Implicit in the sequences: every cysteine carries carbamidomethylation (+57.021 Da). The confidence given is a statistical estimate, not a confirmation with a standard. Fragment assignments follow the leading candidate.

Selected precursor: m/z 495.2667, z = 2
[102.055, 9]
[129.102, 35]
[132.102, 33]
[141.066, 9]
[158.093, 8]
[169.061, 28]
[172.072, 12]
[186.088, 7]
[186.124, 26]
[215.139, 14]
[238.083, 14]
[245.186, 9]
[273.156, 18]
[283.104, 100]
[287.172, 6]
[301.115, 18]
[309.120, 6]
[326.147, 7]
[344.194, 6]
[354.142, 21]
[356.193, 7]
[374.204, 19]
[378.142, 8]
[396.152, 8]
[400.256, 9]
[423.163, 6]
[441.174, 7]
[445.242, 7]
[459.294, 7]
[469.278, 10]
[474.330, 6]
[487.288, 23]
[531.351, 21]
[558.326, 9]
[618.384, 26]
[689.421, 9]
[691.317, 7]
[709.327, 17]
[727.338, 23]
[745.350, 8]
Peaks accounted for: 283.104 b3-H2O; 132.102 y1; 169.061 b2-H2O; 618.384 y6; 186.124 internal GK; 727.338 b8-H2O; 531.351 y5; 354.142 b4-H2O; 374.204 internal SGKT; 273.156 internal SGK; 301.115 b3; 215.139 internal TL; 172.072 internal GN; 102.055 a1; 400.256 internal GKTL; 689.421 y7; 245.186 y2; 745.350 b8; 158.093 internal NA-CO; 186.088 internal NA; 441.174 b5-H2O; 287.172 internal GKT; 474.330 y4; 344.194 internal ASGK
Matches:
* EGNASGKTLL, 0.99
Molecular formula: C41H72N12O16; Mass error: -0.1 ppm; Matched intensity: 71%; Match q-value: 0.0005; Taxon: Caenorhabditis elegans; Precursor neutral mass: 988.519 Da; Termini: one end was not made by the enzyme

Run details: Sample organism: Caenorhabditis elegans. Recorded for this sample: strain: syp-4::ha(ie29); gfp::cosa-1(meIs8); genotype: HA-tagged SYP-4, GFP-tagged COSA-1; material: meiotic nuclei from germline; time: young adult (48 hours after L1); medium: peptone-enriched nematode growth medium with E. coli OP50; treatment: bait: anti-HA antibody (SYP-4::HA); extract: anti-HA immunoprecipitation, in-gel digestion. Enzyme: chymotrypsin.